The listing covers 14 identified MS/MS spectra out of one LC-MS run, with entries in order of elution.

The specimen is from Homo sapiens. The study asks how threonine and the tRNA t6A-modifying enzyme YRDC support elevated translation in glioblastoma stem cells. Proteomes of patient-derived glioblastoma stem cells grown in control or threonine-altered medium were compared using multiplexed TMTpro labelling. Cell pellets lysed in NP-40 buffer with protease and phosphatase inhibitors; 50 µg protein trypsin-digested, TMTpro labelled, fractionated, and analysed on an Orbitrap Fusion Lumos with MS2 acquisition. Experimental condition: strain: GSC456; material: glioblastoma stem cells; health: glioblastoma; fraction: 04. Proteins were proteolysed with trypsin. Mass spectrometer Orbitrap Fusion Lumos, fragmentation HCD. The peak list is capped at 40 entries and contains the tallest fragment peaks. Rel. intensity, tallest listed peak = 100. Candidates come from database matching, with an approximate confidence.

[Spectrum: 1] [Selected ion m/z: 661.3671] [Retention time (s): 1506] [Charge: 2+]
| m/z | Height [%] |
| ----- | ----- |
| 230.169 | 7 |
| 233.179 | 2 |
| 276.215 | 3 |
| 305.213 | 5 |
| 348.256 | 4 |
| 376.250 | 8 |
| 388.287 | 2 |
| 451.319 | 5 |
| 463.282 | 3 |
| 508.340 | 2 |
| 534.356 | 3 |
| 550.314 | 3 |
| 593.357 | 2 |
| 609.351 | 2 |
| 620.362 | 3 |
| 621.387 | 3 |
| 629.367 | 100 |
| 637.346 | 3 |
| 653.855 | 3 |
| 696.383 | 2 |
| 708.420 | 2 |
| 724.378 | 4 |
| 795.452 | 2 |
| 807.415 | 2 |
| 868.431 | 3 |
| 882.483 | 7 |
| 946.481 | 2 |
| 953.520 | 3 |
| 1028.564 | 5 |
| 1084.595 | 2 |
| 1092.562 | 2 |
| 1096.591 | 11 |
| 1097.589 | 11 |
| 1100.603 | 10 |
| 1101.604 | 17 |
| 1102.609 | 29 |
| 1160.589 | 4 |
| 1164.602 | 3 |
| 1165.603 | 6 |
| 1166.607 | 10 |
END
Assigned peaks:
tag ion: 305.213
a1: 348.256
b1: 376.250
y1: 451.319
b2: 463.282
y2-CH4SO: 534.356
b3: 550.314
a4: 609.351
y3-CH4SO: 621.387
precursor-CH4SO++: 629.367
b4: 637.346
a5: 696.383
y4-CH4SO: 708.420
b5: 724.378
y5-CH4SO: 795.452
b6-CH4SO: 807.415
y6-CH4SO: 882.483
y6: 946.481
Peptide: (tmtpro)-ASSSSM(ox)K(tmtpro) (confidence 90%)
Mods: a TMTpro tag on the N-terminus, oxidation on M6 and a TMTpro tag on K7
Precursor error: -0.6 ppm
Intensity explained: 53%
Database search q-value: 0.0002
Species: Homo sapiens

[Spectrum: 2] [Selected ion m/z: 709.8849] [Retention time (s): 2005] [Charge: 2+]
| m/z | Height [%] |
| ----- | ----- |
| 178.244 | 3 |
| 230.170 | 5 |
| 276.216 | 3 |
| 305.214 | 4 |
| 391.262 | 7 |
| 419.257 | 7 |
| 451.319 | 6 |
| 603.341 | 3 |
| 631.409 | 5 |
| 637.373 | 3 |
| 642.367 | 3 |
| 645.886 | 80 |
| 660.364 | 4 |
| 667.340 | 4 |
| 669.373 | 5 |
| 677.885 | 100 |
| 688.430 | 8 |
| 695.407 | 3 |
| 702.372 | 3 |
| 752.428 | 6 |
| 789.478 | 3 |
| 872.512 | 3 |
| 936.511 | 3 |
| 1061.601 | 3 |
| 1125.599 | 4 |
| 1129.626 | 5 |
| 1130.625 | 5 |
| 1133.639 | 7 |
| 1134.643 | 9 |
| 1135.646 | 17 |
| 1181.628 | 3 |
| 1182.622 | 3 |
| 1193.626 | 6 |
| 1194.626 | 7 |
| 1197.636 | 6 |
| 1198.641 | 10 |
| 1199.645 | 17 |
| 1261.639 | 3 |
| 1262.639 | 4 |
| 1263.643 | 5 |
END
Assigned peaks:
tag ion: 305.214
a1: 391.262
b1: 419.257
y1: 451.319
b3-CH4SO: 603.341
y3-CH4SO: 631.409
b4-CH4SO: 660.364
b3: 667.340
precursor-CH4SO++: 677.885
y4-CH4SO: 688.430
y3: 695.407
y4: 752.428
y5-CH4SO: 789.478
y6-CH4SO: 936.511
Peptide: (tmtpro)-NM(ox)TGPM(ox)K(tmtpro) (confidence 90%)
Mods: a TMTpro tag on the N-terminus, oxidation on M2, oxidation on M6 and a TMTpro tag on K7
Precursor error: -0.1 ppm
Intensity explained: 42%
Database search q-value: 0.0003
Species: Homo sapiens

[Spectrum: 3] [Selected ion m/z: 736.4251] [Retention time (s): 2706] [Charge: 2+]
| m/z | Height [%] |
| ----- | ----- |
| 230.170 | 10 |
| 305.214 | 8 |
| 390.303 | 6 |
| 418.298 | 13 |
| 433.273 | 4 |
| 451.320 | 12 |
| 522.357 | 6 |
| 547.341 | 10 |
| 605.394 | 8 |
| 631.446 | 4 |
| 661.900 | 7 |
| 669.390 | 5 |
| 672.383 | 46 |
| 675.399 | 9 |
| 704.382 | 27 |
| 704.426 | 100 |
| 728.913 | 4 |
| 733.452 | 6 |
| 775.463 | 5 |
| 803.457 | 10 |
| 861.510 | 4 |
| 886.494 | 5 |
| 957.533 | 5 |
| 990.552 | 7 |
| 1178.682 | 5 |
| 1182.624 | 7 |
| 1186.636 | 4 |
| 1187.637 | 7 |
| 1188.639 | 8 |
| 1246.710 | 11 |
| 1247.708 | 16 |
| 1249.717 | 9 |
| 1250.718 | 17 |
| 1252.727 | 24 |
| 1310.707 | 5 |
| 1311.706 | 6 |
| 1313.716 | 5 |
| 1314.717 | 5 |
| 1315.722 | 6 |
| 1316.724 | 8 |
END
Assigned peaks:
tag ion: 305.214
a1: 390.303
b1: 418.298
y1: 451.320
y2: 522.357
b2: 547.341
y3-CH4SO: 605.394
y3: 669.390
b3: 675.399
precursor-CH4SO++: 704.426
y4-CH4SO: 733.452
a4: 775.463
b4: 803.457
y5-CH4SO: 861.510
b5-CH4SO: 886.494
b6-CH4SO: 957.533
y6-CH4SO: 990.552
Peptide: (tmtpro)-LEQQM(ox)AK(tmtpro) (confidence 99%)
Mods: a TMTpro tag on the N-terminus, oxidation on M5 and a TMTpro tag on K7
Precursor error: -0.3 ppm
Intensity explained: 47%
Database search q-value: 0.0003
Species: Homo sapiens

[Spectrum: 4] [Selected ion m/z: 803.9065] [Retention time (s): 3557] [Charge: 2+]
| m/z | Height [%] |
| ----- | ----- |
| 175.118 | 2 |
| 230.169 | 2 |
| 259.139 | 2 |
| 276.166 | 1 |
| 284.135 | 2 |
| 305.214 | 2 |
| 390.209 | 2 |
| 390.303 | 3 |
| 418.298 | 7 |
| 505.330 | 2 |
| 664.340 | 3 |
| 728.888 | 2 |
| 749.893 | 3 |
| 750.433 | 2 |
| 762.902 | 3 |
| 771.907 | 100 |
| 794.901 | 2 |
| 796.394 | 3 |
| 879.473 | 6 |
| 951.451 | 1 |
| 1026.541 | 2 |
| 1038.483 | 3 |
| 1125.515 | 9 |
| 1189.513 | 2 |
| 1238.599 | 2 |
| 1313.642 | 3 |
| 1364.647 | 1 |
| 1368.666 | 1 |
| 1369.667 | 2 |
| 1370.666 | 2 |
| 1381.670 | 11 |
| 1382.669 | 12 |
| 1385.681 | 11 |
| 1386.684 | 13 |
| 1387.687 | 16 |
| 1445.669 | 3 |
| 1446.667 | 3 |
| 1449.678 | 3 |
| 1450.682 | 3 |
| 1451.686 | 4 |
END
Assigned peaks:
y1: 175.118
y2-NH3: 259.139
y2: 276.166
tag ion: 305.214
a1: 390.303
b1: 418.298
b2: 505.330
y6-CH4SO: 664.340
b5: 750.433
precursor-CH4SO++: 771.907
precursor-H2O++: 794.901
b6: 879.473
y9-CH4SO: 951.451
b7: 1026.541
y10-CH4SO: 1038.483
y11-CH4SO: 1125.515
y11: 1189.513
b10-H2O: 1313.642
Peptide: (tmtpro)-LSSSAEFTGM(ox)TR (confidence 90%)
Mods: a TMTpro tag on the N-terminus and oxidation on M10
Precursor error: -0.5 ppm
Intensity explained: 60%
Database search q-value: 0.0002
Species: Homo sapiens

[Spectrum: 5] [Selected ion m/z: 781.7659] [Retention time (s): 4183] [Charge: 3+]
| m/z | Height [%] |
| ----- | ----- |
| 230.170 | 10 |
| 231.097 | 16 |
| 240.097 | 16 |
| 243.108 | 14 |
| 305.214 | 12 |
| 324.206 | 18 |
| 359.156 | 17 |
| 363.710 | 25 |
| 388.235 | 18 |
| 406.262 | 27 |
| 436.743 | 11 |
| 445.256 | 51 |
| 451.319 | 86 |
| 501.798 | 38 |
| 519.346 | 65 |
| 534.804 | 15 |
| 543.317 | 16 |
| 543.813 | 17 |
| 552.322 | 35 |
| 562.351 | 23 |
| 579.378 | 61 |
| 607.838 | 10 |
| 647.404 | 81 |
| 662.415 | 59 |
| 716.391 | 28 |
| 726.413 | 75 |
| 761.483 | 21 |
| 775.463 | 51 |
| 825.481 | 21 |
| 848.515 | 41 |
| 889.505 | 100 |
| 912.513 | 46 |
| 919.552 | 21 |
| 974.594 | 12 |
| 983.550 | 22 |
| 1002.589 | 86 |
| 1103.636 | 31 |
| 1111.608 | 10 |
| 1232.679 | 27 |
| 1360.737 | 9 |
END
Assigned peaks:
int(TE): 231.097
int(QN): 243.108
tag ion: 305.214
int(TEQ): 359.156
y3++: 363.710
b1: 406.262
y1: 451.319
b2: 519.346
y2-NH3: 562.351
y2: 579.378
b3: 647.404
y3-CH4SO: 662.415
y3: 726.413
y4-CH4SO: 761.483
b4: 775.463
y4: 825.481
y5-CH4SO: 848.515
b5: 889.505
y5: 912.513
y6-CH4SO: 919.552
a6: 974.594
y6: 983.550
b6: 1002.589
b7: 1103.636
y7: 1111.608
b8: 1232.679
b9: 1360.737
Peptide: (tmtpro)-TIQQNITEQASVM(ox)QK(tmtpro) (confidence 99%)
Mods: a TMTpro tag on the N-terminus, oxidation on M13 and a TMTpro tag on K15
Precursor error: -0.1 ppm
Intensity explained: 79%
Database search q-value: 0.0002
Species: Homo sapiens

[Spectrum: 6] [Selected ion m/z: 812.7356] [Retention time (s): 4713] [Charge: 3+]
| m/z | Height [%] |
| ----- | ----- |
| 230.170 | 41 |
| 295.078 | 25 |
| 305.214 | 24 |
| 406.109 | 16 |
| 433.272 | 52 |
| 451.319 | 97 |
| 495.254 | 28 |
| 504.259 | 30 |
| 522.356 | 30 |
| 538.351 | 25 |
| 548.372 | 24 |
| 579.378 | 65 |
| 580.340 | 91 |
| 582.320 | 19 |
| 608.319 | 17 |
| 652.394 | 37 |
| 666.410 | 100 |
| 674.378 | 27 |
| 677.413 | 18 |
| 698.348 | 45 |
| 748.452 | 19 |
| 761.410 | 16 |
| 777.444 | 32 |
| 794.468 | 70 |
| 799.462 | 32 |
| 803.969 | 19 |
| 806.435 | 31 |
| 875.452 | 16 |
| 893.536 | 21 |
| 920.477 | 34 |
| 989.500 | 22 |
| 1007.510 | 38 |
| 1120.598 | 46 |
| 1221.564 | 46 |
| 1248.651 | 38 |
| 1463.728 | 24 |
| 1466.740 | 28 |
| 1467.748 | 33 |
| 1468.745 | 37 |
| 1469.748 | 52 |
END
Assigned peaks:
tag ion: 305.214
y1: 451.319
y2: 538.351
y8++: 608.319
y3: 652.394
b5: 674.378
b6: 761.410
y4: 799.462
b8: 875.452
b12: 1221.564
Peptide: (tmtpro)-SGPGASGGSSGDPDGFFNSK(tmtpro) (confidence 90%)
Mods: a TMTpro tag on the N-terminus and a TMTpro tag on K20
Precursor error: -0.0 ppm
Intensity explained: 23%
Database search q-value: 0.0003
Species: Homo sapiens

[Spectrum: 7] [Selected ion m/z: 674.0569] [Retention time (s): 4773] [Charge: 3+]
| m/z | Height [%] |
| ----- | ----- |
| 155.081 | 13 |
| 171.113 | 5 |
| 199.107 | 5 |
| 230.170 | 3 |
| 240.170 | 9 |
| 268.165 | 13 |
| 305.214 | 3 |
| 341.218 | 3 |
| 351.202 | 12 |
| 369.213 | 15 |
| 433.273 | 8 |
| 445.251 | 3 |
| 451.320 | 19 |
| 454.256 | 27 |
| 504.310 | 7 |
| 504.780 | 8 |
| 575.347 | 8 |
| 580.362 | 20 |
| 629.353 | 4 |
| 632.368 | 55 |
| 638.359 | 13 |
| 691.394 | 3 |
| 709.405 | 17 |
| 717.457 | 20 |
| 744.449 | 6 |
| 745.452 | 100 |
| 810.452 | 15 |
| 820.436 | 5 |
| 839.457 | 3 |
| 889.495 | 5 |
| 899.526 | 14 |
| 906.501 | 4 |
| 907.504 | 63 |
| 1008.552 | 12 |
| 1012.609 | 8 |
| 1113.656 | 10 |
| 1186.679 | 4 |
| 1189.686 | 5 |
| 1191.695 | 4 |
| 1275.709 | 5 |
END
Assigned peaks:
int(PG): 155.081
int(GI): 171.113
int(TP): 199.107
int(GIP): 268.165
tag ion: 305.214
int(PGIT): 369.213
b1: 433.273
y5-H2O++: 445.251
y1: 451.320
y5++: 454.256
b2: 504.310
y6++: 504.780
b3: 575.347
y2: 580.362
y9-H2O++: 629.353
b4: 632.368
y9++: 638.359
y3-H2O: 691.394
y3: 709.405
a5: 717.457
b5: 745.452
y4: 810.452
y5-H2O: 889.495
b7: 899.526
y5: 907.504
y6: 1008.552
b8: 1012.609
b9: 1113.656
y9: 1275.709
Peptide: (tmtpro)-QAAGIPGITPTEEK(tmtpro) (confidence 99%)
Mods: a TMTpro tag on the N-terminus and a TMTpro tag on K14
Precursor error: -0.4 ppm
Intensity explained: 90%
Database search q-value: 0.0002
Species: Homo sapiens

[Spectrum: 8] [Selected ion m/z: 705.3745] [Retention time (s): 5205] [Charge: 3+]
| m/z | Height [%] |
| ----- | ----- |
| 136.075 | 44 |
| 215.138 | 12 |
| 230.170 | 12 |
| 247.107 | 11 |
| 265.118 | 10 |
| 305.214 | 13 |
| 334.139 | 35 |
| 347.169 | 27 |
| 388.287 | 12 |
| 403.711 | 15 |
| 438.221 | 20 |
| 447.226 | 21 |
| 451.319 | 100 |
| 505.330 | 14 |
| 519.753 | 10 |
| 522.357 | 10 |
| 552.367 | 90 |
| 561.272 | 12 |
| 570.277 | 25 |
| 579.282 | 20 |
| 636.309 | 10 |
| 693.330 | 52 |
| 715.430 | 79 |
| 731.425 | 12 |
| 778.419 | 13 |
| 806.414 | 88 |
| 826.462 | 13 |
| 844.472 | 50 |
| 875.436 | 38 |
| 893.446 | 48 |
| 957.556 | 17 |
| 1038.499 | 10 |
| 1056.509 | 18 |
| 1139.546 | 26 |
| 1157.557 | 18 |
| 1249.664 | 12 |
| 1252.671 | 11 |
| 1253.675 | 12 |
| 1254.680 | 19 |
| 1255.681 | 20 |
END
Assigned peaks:
imm(Y): 136.075
int(TL): 215.138
int(YT-H2O): 247.107
int(YT): 265.118
tag ion: 305.214
y1: 451.319
y2: 552.367
b3: 636.309
b4: 693.330
y3: 715.430
a5: 778.419
b5: 806.414
y4-H2O: 826.462
y4: 844.472
b6-H2O: 875.436
b6: 893.446
y5: 957.556
b7-H2O: 1038.499
b7: 1056.509
b8-H2O: 1139.546
b8: 1157.557
Peptide: (tmtpro)-GC(cam)NGLSYTLEYTK(tmtpro) (confidence 99%)
Mods: a TMTpro tag on the N-terminus, carbamidomethylation on C2 and a TMTpro tag on K13
Precursor error: +0.3 ppm
Intensity explained: 71%
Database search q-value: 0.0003
Species: Homo sapiens

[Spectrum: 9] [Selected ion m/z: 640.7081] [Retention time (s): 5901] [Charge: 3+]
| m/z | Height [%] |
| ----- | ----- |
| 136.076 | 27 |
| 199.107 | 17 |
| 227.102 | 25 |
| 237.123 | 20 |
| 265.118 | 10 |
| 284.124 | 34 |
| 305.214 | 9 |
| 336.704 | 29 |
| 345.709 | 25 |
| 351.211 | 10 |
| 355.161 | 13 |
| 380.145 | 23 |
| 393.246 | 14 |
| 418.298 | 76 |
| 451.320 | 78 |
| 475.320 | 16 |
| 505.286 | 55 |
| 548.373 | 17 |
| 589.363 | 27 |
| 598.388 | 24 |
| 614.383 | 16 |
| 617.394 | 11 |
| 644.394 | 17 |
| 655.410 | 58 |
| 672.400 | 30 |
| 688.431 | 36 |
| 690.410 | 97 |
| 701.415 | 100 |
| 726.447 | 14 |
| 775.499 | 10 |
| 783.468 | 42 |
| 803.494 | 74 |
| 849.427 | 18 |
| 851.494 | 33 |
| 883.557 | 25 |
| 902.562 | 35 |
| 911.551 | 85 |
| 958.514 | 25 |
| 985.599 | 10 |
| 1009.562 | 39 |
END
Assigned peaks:
int(PE-CO): 199.107
int(PE): 227.102
int(PEG): 284.124
tag ion: 305.214
int(PEGA): 355.161
b1: 418.298
y1: 451.320
y7++: 505.286
y2: 598.388
b3: 644.394
y3: 655.410
b4: 701.415
y4: 726.447
y5: 783.468
a6: 883.557
b6: 911.551
y7: 1009.562
Peptide: (tmtpro)-LPEGPLPEGAGFK(tmtpro) (confidence 99%)
Mods: a TMTpro tag on the N-terminus and a TMTpro tag on K13
Precursor error: +0.6 ppm
Intensity explained: 54%
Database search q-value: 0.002
Species: Homo sapiens

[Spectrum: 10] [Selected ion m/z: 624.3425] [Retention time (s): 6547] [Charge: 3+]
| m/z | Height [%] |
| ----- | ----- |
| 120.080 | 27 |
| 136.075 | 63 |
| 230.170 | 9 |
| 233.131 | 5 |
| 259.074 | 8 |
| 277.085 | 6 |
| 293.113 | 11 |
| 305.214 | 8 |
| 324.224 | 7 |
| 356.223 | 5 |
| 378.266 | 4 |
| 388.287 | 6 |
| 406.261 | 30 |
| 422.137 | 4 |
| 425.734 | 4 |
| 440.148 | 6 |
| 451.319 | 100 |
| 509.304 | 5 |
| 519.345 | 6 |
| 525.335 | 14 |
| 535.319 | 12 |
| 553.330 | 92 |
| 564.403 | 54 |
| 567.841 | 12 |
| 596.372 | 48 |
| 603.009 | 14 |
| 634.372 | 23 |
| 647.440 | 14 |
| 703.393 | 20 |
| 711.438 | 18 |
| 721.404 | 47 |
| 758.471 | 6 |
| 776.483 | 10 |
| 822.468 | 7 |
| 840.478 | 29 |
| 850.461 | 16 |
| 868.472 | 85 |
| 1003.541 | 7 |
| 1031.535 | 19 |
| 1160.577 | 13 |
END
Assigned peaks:
imm(F): 120.080
imm(Y): 136.075
int(EM(ox)-H2O): 259.074
int(EM(ox)): 277.085
int(YE): 293.113
tag ion: 305.214
y3-CH4SO++: 324.224
y3++: 356.223
a1: 378.266
b1: 406.261
int(YEM(ox)-H2O): 422.137
int(YEM(ox)): 440.148
y1: 451.319
b2: 519.345
y2: 564.403
precursor-CH4SO+++: 603.009
b3: 634.372
y3-CH4SO: 647.440
b4-H2O: 703.393
y3: 711.438
b4: 721.404
y4-CH4SO: 776.483
y4-H2O: 822.468
y4: 840.478
b5-H2O: 850.461
b5: 868.472
y5: 1003.541
b6: 1031.535
b7: 1160.577
Peptide: (tmtpro)-TLDSFYEM(ox)LK(tmtpro) (confidence 99%)
Mods: a TMTpro tag on the N-terminus, oxidation on M8 and a TMTpro tag on K10
Precursor error: +0.7 ppm
Intensity explained: 76%
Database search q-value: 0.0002
Species: Homo sapiens

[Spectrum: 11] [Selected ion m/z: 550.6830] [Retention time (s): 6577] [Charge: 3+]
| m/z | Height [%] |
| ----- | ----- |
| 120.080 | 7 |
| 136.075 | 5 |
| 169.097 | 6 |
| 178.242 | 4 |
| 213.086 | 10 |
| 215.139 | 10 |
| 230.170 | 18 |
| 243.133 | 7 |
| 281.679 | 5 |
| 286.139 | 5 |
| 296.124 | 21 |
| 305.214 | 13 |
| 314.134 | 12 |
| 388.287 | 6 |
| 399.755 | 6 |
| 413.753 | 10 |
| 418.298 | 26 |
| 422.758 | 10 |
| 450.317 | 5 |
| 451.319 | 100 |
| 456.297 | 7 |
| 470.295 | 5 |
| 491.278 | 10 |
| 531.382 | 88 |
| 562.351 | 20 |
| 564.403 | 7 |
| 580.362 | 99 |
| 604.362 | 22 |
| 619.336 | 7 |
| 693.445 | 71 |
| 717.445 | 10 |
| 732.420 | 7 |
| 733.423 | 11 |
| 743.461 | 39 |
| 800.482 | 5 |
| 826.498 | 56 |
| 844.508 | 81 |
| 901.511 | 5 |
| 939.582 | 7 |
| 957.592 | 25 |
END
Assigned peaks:
int(PD): 213.086
int(TI): 215.139
int(LE): 243.133
y2-H2O++: 281.679
int(PDT-H2O): 296.124
tag ion: 305.214
int(PDT): 314.134
b1: 418.298
y1: 451.319
b2: 531.382
y2-H2O: 562.351
y2: 580.362
y3: 693.445
b4: 743.461
b5-H2O: 826.498
b5: 844.508
b6-H2O: 939.582
b6: 957.592
Peptide: (tmtpro)-LLPDTILEK(tmtpro) (confidence 99%)
Mods: a TMTpro tag on the N-terminus and a TMTpro tag on K9
Precursor error: +0.7 ppm
Intensity explained: 80%
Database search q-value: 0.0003
Species: Homo sapiens

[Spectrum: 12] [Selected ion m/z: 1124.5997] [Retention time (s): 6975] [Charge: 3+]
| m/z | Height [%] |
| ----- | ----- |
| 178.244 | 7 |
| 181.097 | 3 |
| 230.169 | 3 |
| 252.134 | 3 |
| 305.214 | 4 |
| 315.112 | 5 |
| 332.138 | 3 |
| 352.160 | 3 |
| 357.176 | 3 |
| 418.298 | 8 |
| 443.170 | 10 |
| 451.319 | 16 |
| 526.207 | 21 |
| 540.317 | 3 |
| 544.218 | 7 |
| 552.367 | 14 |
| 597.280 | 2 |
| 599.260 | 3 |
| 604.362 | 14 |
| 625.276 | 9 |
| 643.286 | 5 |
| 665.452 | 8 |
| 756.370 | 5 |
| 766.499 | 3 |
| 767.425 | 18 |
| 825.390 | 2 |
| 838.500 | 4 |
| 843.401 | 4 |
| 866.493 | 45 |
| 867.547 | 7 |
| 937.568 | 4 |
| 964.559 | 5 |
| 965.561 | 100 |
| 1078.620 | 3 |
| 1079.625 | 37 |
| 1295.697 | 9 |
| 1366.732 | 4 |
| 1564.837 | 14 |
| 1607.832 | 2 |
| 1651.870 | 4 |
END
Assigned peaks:
tag ion: 305.214
int(PGC(cam)): 315.112
int(SPTA): 357.176
b1: 418.298
int(PGC(cam)Q): 443.170
y1: 451.319
y7++: 540.317
int(PGC(cam)QT): 544.218
y2: 552.367
b3: 604.362
int(PGC(cam)QTV): 643.286
y3: 665.452
y4: 766.499
b4: 767.425
a5: 838.500
b5: 866.493
y5: 867.547
a6: 937.568
y6-H2O: 964.559
b6: 965.561
y7: 1079.625
y9: 1295.697
y10: 1366.732
y12: 1564.837
b12: 1607.832
y13: 1651.870
Peptide: (tmtpro)-LADYVVPGC(cam)QTVLSPTASEPDTTLTK(tmtpro) (confidence 99%)
Mods: a TMTpro tag on the N-terminus, carbamidomethylation on C9 and a TMTpro tag on K26
Precursor error: -1.6 ppm
Intensity explained: 83%
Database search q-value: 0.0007
Species: Homo sapiens

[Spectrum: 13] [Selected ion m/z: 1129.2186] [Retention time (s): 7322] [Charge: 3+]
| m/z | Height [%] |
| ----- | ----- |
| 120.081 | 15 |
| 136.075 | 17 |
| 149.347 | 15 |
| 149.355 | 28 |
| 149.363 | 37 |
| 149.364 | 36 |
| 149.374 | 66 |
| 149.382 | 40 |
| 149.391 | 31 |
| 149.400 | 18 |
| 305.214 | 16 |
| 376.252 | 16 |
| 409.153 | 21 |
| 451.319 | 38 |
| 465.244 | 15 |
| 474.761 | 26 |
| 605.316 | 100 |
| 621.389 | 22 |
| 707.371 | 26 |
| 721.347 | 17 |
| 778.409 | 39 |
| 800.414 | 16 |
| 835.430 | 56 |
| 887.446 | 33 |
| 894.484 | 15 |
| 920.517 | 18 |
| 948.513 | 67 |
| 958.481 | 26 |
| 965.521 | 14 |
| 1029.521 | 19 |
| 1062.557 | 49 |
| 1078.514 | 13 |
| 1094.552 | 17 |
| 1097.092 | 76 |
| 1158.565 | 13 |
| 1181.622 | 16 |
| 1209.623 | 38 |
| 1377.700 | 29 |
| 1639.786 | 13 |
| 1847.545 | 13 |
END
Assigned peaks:
imm(F): 120.081
imm(Y): 136.075
tag ion: 305.214
int(NFM(ox)): 409.153
y1: 451.319
b1: 465.244
y3-CH4SO: 621.389
b3: 707.371
y10++: 721.347
b4: 778.409
y4: 800.414
b5: 835.430
y5: 887.446
y6-CH4SO: 894.484
a6: 920.517
b6: 948.513
y6: 958.481
y7-CH4SO: 965.521
y7: 1029.521
b7: 1062.557
y8: 1158.565
a8: 1181.622
b8: 1209.623
y10-CH4SO: 1377.700
y12: 1639.786
Peptide: (tmtpro)-C(cam)LEAGINFM(ox)VYQPTPWEAASDSM(ox)K(tmtpro) (confidence 99%)
Mods: a TMTpro tag on the N-terminus, carbamidomethylation on C1, oxidation on M9, oxidation on M23 and a TMTpro tag on K24
Precursor error: +0.4 ppm
Intensity explained: 55%
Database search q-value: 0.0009
Species: Homo sapiens

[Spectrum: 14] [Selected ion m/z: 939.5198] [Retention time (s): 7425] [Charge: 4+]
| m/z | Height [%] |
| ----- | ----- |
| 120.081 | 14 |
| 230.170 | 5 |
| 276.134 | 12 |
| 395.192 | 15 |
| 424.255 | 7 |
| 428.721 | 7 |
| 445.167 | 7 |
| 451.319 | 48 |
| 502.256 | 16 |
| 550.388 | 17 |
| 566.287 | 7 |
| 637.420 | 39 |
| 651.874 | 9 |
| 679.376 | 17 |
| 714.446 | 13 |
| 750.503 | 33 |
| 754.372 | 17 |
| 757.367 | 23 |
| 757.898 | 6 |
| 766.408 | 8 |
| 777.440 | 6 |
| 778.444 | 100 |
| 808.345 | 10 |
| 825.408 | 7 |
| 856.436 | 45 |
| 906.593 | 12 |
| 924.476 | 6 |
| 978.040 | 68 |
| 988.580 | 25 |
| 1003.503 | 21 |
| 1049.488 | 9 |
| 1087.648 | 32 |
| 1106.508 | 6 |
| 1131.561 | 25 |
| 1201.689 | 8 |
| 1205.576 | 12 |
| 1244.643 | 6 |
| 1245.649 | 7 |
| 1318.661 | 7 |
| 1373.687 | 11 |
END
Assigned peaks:
int(PPAE): 395.192
a1: 424.255
int(NTND): 445.167
y1: 451.319
y2: 550.388
b2: 566.287
y3: 637.420
b3: 679.376
b4-CH4SO: 714.446
y4: 750.503
b4: 778.444
y6: 906.593
y16++: 978.040
b6: 988.580
b7: 1087.648
b8: 1201.689
Peptide: (tmtpro)-M(ox)NIVPIVNTNDAVVPPAEPNSDLQGVISVK(tmtpro) (confidence 90%)
Mods: a TMTpro tag on the N-terminus, oxidation on M1 and a TMTpro tag on K30
Precursor error: +0.8 ppm
Intensity explained: 60%
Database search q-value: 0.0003
Species: Homo sapiens